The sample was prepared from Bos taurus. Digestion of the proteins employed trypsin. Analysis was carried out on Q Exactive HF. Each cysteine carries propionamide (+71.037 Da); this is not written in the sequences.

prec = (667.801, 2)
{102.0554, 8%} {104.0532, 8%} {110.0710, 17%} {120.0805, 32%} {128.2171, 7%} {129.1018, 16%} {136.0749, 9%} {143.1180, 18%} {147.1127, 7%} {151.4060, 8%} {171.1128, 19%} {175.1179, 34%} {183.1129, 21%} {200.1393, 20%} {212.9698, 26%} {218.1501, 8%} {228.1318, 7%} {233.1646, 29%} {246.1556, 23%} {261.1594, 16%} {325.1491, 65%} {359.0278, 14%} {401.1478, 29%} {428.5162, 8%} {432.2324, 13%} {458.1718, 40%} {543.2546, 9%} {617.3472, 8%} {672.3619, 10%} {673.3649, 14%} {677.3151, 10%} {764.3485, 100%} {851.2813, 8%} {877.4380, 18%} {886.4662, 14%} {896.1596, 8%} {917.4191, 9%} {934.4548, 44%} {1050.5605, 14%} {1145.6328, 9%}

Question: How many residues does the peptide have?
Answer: Its length is 12 residues.

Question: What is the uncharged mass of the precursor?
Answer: First m/z − 1.00728, then × 2: 1333.587 Da.

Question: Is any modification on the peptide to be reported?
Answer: Yes, the peptide has cyclisation to pyroglutamate on the N-terminus.

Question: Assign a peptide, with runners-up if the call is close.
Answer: (-17.03)-QTGMGISNMWAR
Confidence: almost certain, 99%
Next best: nothing close

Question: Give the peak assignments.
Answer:
104.0532 → imm M
143.1180 → int GI-CO
171.1128 → int GI
175.1179 → y1+
246.1556 → y2+
401.1478 → b4+
432.2324 → y3+
458.1718 → b5+
677.3151 → y5+
764.3485 → y6+
877.4380 → y7+
917.4191 → y8-NH3+
934.4548 → y8+